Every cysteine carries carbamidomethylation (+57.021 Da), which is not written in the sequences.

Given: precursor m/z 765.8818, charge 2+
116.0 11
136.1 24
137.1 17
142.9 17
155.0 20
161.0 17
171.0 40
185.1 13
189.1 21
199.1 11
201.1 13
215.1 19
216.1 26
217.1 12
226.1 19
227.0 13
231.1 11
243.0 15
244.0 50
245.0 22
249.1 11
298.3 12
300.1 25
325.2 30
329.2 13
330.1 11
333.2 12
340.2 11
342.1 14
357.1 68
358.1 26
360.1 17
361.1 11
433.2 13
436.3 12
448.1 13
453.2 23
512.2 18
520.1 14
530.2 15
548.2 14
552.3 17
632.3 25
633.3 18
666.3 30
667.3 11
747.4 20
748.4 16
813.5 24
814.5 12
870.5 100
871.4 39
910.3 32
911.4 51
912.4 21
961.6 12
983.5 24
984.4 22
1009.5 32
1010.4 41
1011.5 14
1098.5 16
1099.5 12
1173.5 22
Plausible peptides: {"STEDDLGFNVQGLK(+8.01)": "secure, 99%"}
PTMs: a heavy SILAC label on K14; Mass error: +2.4 ppm; Intensity explained: 37%; Source protein: U3 small nucleolar RNA-associated protein 12 (DIP2, Q12220); Protein positions: 893-906; Neutral mass: 1529.749 Da; Stretches of unproven order: S1-T2, E3-D4, G12-L13
Annotation:
116.0 11 ?
136.1 24 ?
137.1 17 ?
142.9 17 ?
155.0 20 y(1)
161.0 17 a(2)
171.0 40 b(2)-H2O
185.1 13 ?
189.1 21 b(2)
199.1 11 ?
201.1 13 ?
215.1 19 ?
216.1 26 ?
217.1 12 ?
226.1 19 ?
227.0 13 ?
231.1 11 ?
243.0 15 ?
244.0 50 ?
245.0 22 ?
249.1 11 ?
298.3 12 ?
300.1 25 b(3)-H2O
325.2 30 y(3)
329.2 13 ?
330.1 11 ?
333.2 12 ?
340.2 11 ?
342.1 14 ?
357.1 68 ?
358.1 26 ?
360.1 17 ?
361.1 11 ?
433.2 13 b(4)
436.3 12 ?
448.1 13 ?
453.2 23 y(4)
512.2 18 ?
520.1 14 a(5)
530.2 15 b(5)-H2O
548.2 14 b(5)
552.3 17 y(5)
632.3 25 ?
633.3 18 ?
666.3 30 y(6)
667.3 11 y(6) isotope
747.4 20 ?
748.4 16 ?
813.5 24 y(7)
814.5 12 y(7) isotope
870.5 100 y(8)
871.4 39 y(8) isotope
910.3 32 ?
911.4 51 ?
912.4 21 ?
961.6 12 ?
983.5 24 y(9)
984.4 22 ?
1009.5 32 ?
1010.4 41 ?
1011.5 14 ?
1098.5 16 y(10)
1099.5 12 y(10) isotope
1173.5 22 ?

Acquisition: The sample was sourced from Saccharomyces cerevisiae. Sample details: material: chromatin fraction. The protease used was trypsin. These are HCD spectra acquired on Orbitrap Fusion. Fragment masses are of low resolution, good to about 0.5 m/z.